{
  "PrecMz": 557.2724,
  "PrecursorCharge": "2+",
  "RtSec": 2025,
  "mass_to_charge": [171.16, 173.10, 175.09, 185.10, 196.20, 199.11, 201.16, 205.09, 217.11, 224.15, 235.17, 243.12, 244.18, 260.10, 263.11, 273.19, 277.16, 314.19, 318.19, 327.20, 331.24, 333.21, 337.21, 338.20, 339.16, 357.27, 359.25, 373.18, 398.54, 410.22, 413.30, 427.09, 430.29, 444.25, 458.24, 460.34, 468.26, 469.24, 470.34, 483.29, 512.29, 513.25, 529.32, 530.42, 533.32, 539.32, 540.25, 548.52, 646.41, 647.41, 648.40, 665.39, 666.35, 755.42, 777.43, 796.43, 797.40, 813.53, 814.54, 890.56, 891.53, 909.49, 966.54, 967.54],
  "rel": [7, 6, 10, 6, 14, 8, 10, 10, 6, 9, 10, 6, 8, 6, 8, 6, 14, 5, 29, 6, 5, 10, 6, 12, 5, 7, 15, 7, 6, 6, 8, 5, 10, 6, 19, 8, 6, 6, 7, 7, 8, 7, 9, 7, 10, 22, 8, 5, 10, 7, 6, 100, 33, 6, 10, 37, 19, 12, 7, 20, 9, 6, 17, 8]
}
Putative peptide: FGIMPTEYR (prob. 99%)
PTMs: none
Formula: C51H76N12O14S
Backbone bonds with an ion: 6 of 8
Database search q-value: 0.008
Measured neutral mass: 1112.530 Da
Residues the ladder does not order: P5-E7
Assignments:
665.39,y5
796.43,y6
666.35,y5 iso1
318.19,b3
797.40,y6 iso1
966.54,y8
338.20,y2
205.09,b2
333.21,y5²⁺
175.09,y1
967.54,y8 iso1
909.49,y7

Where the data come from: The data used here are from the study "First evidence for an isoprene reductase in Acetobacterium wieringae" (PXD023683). The sample: organism: enrichment culture (Acetobacterium wieringae and Comamonas sp.); material: cells; medium: H2/bicarbonate minimal medium; treatment: no isoprene; time: 10 days. The digest was prepared with trypsin. Note that the data were acquired on Orbitrap Fusion Lumos with HCD fragmentation. Fragments were measured at unit resolution, so match them within 0.5 m/z.